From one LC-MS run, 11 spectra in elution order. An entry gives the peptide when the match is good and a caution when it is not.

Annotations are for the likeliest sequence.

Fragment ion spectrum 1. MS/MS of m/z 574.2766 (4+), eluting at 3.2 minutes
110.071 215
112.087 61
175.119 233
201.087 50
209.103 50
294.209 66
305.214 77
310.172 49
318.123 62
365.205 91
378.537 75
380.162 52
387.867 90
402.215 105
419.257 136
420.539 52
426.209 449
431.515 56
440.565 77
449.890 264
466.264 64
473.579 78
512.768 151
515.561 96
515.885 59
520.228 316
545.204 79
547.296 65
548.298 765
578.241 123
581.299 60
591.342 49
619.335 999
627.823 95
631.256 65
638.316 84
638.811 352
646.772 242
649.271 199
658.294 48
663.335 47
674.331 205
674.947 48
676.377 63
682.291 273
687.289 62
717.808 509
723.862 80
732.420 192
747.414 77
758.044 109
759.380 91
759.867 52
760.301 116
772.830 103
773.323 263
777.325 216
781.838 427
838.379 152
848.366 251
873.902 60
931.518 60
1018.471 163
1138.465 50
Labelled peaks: {"110.071": "H immonium", "112.087": "R-NH3 immonium", "175.119": "y1", "201.087": "int EA", "209.103": "int AH", "305.214": "intact tag", "318.123": "y2-NH3", "380.162": "y6-H2O++", "419.257": "b1", "431.515": "y11+++", "520.228": "y4", "548.298": "b2", "578.241": "y10++", "591.342": "a3", "619.335": "b3", "631.256": "y5-H2O", "638.811": "b9++", "646.772": "y11++", "649.271": "y5", "674.331": "b10++", "682.291": "y12++", "717.808": "y13++", "723.862": "b11++", "732.420": "b4", "759.380": "b12++", "760.301": "y6-NH3", "772.830": "y14-H2O++", "773.323": "y14-NH3++", "777.325": "y6", "781.838": "y14++", "838.379": "y15++", "848.366": "y7", "873.902": "y16++", "931.518": "b6", "1018.471": "y9"}
Assignment: (+304.21)-NEAIQAAHDAVAQEGQC(+57.02)R + a sodium ion in place of a proton (+21.982 Da) (site open)
Est. probability: 90%
From protein: Ubiquitin carboxyl-terminal hydrolase isozyme L1 (UCHL1, P09936); Position in protein: 136-153; Protein's organism: Homo sapiens

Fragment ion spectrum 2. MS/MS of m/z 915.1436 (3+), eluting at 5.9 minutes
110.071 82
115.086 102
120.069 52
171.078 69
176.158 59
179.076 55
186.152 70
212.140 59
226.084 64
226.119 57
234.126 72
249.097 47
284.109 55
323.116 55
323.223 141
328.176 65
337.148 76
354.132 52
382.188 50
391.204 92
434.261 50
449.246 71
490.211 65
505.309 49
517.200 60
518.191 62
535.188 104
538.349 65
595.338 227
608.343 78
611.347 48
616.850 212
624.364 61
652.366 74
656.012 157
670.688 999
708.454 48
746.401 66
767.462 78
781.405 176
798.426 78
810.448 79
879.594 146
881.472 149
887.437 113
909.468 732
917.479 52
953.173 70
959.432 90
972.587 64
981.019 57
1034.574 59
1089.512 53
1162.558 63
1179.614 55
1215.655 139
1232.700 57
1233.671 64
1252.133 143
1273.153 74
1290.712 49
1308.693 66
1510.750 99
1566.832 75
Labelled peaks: {"434.261": "b1", "538.349": "y2", "624.364": "a3", "652.366": "b3", "781.405": "b4", "881.472": "a5", "909.468": "b5", "981.019": "y15++", "1510.750": "b11"}
Assignment: (+304.21)-EAFEQPQTSSTPPRDLDSK(+304.21) at M+2
Est. probability: 30%
Next best: (+304.21)-EAFEQPQ(+0.98)TSSTPPRDLDSK(+304.21) at M+1 (15%)
Deamidation and a 13C precursor both add about 1 Da.

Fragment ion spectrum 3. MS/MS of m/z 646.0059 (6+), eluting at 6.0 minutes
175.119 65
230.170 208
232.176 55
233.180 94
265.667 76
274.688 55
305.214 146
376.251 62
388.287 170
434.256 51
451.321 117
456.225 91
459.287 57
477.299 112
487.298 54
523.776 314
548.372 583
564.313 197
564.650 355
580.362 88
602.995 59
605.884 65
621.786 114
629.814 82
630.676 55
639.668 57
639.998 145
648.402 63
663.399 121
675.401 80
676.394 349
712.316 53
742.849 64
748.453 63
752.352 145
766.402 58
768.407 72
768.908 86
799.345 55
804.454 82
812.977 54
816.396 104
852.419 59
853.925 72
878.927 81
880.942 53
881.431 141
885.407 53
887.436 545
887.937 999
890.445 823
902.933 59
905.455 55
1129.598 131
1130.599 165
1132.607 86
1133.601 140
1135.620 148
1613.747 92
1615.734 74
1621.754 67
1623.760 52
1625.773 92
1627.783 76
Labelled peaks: {"274.688": "y2++", "305.214": "intact tag", "376.251": "b1", "451.321": "y1", "459.287": "b2-H2O", "477.299": "b2", "548.372": "y2", "605.884": "y5++", "648.402": "a4", "663.399": "y6++", "676.394": "b4", "748.453": "y8++", "804.454": "y9-NH3++", "812.977": "y9++"}
Assignment: (+304.21)-ATAQPPTETGESSQAEENIEAVDETK(+304.21)PK(+304.21) at M+1
Est. probability: 70%
Next best: (+304.21)-ATAQPPTETGESSQAEEN(+0.98)IEAVDETK(+304.21)PK(+304.21) (15%); (+304.21)-ATAQPPTETGESSQ(+0.98)AEENIEAVDETK(+304.21)PK(+304.21) (5%)
Deamidation and a 13C precursor both add about 1 Da.
From protein: Neuromodulin (GAP43, P17677); Position in protein: 191-218; Protein's organism: Homo sapiens

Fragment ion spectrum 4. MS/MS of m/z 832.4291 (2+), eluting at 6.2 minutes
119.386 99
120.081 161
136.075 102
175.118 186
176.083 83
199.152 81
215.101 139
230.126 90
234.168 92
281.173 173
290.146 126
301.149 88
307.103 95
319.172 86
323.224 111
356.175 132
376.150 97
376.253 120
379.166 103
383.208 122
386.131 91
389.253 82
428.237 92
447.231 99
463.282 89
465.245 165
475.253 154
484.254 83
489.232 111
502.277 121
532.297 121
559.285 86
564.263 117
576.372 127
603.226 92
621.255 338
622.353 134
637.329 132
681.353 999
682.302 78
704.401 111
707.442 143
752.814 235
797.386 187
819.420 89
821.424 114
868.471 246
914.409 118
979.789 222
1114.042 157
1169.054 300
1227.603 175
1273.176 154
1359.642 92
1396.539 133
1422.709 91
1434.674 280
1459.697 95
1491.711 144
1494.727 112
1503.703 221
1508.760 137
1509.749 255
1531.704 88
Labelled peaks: {"136.075": "Y immonium", "175.118": "y1", "376.253": "b1", "389.253": "y3", "463.282": "b2", "576.372": "b3", "681.353": "y5", "868.471": "b5"}
Assignment: (+304.21)-ASLEYDYETIR
Est. probability: 99%
Explained intensity: 21%; Bonds covered: 7 of 10; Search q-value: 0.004; From protein: Membrane-bound acylglycerophosphatidylinositol O-acyltransferase MBOAT7 (MBOAT7, Q96N66); Position in protein: 290-300; Protein's organism: Homo sapiens

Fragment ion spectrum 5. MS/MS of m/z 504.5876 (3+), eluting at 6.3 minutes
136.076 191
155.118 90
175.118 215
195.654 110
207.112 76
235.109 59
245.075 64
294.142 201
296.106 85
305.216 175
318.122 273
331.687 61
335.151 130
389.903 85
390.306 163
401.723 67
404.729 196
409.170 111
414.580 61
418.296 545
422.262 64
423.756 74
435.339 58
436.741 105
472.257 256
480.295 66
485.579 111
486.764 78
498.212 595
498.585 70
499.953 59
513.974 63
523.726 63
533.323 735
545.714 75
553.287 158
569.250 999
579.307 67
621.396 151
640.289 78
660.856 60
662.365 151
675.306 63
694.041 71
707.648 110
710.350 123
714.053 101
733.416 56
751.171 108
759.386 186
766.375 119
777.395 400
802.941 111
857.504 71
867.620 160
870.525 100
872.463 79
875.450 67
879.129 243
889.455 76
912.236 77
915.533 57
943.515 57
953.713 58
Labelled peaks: {"136.076": "Y immonium", "175.118": "y1", "207.112": "int AY-CO", "235.109": "int AY", "245.075": "int DE", "305.216": "intact tag", "318.122": "y2-NH3", "335.151": "y2", "390.306": "a1", "418.296": "b1", "498.212": "y3", "498.585": "precursor-H2O+++", "533.323": "b2", "569.250": "y4", "640.289": "y5", "662.365": "b3", "759.386": "b4", "872.463": "b5", "943.515": "b6"}
Assignment: (+304.21)-LDED(-18.01)LAAYC(+57.02)R
Est. probability: 85%
Explained intensity: 51%; Bonds covered: 9 of 9; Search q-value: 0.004; From protein: 2',3'-cyclic-nucleotide 3'-phosphodiesterase (CNP, P09543); Position in protein: 103-112; Protein's organism: Homo sapiens

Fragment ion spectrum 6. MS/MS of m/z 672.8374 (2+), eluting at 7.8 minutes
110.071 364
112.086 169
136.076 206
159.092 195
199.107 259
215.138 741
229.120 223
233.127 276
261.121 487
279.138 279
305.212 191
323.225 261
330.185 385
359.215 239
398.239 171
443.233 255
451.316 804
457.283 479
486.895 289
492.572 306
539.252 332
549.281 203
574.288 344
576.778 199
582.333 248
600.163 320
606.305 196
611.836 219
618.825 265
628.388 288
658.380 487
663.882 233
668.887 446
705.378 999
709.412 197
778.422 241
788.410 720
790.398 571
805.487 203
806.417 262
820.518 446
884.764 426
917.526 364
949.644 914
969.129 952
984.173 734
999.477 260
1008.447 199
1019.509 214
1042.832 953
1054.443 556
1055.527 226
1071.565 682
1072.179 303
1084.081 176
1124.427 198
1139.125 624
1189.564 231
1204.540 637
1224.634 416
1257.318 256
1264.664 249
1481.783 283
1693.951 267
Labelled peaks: {"136.076": "Y immonium", "215.138": "y2-CH4SO", "279.138": "y2", "305.212": "intact tag", "539.252": "y4", "549.281": "b2", "606.305": "b3", "705.378": "b4", "778.422": "a5", "788.410": "b5-H2O", "806.417": "b5"}
Assignment: (+304.21)-EDGVTPYM(+15.99)I
Est. probability: 65%

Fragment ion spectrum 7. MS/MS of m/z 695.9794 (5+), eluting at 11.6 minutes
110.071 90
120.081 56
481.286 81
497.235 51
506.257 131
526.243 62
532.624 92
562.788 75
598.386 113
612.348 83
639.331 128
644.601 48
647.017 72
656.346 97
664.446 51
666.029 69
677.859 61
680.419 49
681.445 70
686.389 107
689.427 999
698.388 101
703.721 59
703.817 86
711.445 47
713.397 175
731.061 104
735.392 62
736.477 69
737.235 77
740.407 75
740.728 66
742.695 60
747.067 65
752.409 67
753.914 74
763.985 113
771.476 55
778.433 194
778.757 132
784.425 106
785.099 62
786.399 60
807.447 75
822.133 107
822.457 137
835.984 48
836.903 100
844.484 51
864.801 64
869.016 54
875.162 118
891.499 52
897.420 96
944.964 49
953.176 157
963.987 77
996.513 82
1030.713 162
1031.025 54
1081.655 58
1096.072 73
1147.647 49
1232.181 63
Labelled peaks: {"110.071": "H immonium", "120.081": "F immonium", "481.286": "b6+++", "506.257": "y8++", "526.243": "y4", "639.331": "y5", "656.346": "b10+++", "784.425": "b14+++", "786.399": "y6", "822.133": "b15+++", "897.420": "y7-NH3"}
Assignment: (+304.21)-K(+304.21)YHQYIVEC(+57.02)HGITLLPQFLGMYR at M+1
Est. probability: 50%

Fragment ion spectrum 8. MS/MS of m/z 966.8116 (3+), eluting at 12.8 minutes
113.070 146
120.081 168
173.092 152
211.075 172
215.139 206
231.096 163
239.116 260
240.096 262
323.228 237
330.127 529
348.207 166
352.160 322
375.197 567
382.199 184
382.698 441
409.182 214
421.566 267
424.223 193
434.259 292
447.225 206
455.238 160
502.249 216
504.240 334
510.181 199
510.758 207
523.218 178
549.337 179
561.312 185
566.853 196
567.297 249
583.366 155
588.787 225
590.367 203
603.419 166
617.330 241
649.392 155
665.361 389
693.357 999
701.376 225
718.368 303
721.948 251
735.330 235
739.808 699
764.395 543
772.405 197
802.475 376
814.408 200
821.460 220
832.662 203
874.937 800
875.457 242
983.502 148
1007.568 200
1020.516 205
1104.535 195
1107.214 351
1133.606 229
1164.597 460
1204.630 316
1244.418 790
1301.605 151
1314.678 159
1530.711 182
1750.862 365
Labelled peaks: {"120.081": "F immonium", "330.127": "int AEE", "375.197": "y3", "434.259": "b1", "504.240": "y4", "617.330": "y5", "665.361": "a3", "693.357": "b3", "718.368": "y6", "764.395": "b4", "1020.516": "b6", "1133.606": "b7", "1204.630": "b8"}
Assignment: (+304.21)-EQMAQQLAEETQGFQ(+0.98)RTLEAER
Est. probability: 45%
Next best: (+304.21)-EQMAQQLAEETQ(+0.98)GFQRTLEAER (45%)
From protein: Plectin (PLEC, Q15149); Position in protein: 2488-2509; Protein's organism: Homo sapiens

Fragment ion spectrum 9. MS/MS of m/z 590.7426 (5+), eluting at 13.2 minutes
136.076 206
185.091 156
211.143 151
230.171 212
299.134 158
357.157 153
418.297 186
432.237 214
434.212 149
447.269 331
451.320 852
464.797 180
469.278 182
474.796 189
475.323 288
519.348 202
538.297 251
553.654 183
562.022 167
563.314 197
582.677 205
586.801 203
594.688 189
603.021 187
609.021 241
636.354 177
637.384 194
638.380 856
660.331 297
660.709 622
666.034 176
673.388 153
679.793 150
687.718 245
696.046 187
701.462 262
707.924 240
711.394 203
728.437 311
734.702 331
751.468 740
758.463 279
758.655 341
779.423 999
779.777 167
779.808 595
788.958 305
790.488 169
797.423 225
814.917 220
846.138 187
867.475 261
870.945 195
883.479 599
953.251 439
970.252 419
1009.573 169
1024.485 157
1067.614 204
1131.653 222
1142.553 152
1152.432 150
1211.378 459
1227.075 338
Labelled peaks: {"136.076": "Y immonium", "418.297": "b1", "451.320": "y1", "464.797": "y6++", "475.323": "b2", "609.021": "y15+++", "638.380": "b3", "696.046": "y17+++", "701.462": "y3", "751.468": "b4"}
Assignment: (+304.21)-LGYILTC(+57.02)PSN(+0.98)LGTGLRAGVHIK(+304.21)
Est. probability: 25%
Next best: (+304.21)-LGYILTC(+57.02)PSNLGTGLR(+0.98)AGVHIK(+304.21) (5%)
The doubt is over which residue is modified.

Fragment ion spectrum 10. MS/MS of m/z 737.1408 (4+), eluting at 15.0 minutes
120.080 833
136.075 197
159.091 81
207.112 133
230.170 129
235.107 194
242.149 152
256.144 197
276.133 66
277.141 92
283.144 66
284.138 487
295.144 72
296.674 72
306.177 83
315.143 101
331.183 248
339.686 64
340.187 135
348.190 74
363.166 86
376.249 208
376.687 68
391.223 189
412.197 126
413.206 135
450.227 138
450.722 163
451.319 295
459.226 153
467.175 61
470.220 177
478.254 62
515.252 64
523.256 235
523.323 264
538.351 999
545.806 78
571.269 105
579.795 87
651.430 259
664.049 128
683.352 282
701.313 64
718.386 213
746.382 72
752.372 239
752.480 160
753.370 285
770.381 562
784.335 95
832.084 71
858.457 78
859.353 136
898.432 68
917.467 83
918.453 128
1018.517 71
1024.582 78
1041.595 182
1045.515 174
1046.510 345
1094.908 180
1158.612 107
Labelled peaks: {"120.080": "F immonium", "136.075": "Y immonium", "159.091": "W immonium", "207.112": "int SF-CO", "235.107": "int SF", "242.149": "int QI", "256.144": "int PW-CO", "276.133": "int FQ", "284.138": "int PW", "315.143": "int WQ", "348.190": "int IYA", "363.166": "int SFQ", "376.249": "b1", "412.197": "int PWQ", "451.319": "y1", "523.323": "b2", "538.351": "y2", "651.430": "y3", "683.352": "b3", "718.386": "y10-NH3++", "752.372": "b4-H2O", "752.480": "y4", "753.370": "b4-H2O M+1", "770.381": "b4", "917.467": "b5", "1024.582": "y7-NH3", "1041.595": "y7", "1045.515": "b6", "1046.510": "b6 M+1", "1158.612": "b7"}
Assignment: (+304.21)-AFC(+57.02)SFQIYAVPWQGTMTLSK(+304.21) at M+2
Est. probability: 99%
Explained intensity: 66%; Bonds covered: 12 of 19; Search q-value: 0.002; From protein: Cystatin-C (CST3, P01034); Position in protein: 121-140; Protein's organism: Homo sapiens

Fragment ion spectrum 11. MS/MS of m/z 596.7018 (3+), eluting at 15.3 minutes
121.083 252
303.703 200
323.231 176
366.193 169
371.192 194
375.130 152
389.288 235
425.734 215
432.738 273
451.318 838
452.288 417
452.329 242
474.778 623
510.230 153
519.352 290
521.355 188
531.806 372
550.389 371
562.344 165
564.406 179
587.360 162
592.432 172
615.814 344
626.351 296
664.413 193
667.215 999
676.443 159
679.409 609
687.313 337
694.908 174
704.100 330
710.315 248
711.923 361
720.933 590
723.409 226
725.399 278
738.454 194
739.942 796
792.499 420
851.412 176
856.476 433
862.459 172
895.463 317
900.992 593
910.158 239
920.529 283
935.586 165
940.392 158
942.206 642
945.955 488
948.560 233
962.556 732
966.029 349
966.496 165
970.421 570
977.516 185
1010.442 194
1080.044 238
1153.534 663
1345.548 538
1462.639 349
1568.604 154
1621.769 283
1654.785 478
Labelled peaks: {"451.318": "y1", "452.288": "b1", "550.389": "y2", "679.409": "b3", "792.499": "b4"}
Assignment: (+304.21)-FINLALFDVK(+304.21)
Est. probability: 65%

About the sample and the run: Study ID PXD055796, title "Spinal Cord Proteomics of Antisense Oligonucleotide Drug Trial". Sample source (organism): Homo sapiens. Sample conditions: run type: fraction series; material: spinal cord tissue; extract: high-pH reversed-phase peptide fraction; fraction: 49. Protein cleavage by trypsin. The measurements used Orbitrap Astral as the mass spectrometer and HCD for fragmentation.